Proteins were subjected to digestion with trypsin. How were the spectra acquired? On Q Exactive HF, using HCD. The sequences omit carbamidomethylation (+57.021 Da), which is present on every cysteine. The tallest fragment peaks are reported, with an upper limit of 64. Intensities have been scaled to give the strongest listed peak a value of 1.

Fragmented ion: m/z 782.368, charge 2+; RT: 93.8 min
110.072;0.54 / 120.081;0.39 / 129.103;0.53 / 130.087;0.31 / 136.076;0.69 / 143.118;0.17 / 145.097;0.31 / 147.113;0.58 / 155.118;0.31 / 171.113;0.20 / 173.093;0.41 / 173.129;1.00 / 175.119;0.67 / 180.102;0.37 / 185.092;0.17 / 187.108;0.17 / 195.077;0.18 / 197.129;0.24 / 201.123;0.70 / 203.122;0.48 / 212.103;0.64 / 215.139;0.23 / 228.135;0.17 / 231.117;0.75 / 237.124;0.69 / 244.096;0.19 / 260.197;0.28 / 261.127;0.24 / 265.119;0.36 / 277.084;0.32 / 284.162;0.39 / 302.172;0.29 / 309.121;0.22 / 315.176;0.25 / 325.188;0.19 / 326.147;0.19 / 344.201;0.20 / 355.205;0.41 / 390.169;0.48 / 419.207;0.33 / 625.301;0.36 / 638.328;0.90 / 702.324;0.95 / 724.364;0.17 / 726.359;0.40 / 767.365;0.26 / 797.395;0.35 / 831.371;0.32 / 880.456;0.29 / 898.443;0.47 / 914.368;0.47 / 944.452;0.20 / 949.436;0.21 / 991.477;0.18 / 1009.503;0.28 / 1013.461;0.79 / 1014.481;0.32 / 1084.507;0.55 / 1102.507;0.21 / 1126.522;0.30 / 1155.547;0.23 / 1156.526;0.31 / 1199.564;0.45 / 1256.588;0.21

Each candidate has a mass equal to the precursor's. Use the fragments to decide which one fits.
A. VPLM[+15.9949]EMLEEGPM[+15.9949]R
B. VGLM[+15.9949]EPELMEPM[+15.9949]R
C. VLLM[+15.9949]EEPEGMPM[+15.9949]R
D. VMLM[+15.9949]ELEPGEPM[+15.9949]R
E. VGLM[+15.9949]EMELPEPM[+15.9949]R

The answer is VMLM[+15.9949]ELEPGEPM[+15.9949]R, option D. b and y ions with a match: 3 for A, 2 for B, 3 for C, 7 for D and 2 for E.

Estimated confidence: 0.99
Peaks accounted for: y1 at 175.12, a2 at 203.12, b2 at 231.12, b3 at 344.20, y3 at 419.21, y6-64 at 638.33, y6 at 702.32, y7-64 at 767.37, y7 at 831.37, y8-64 at 880.46, y8 at 944.45, y9-64 at 1009.50, y10-64 at 1156.53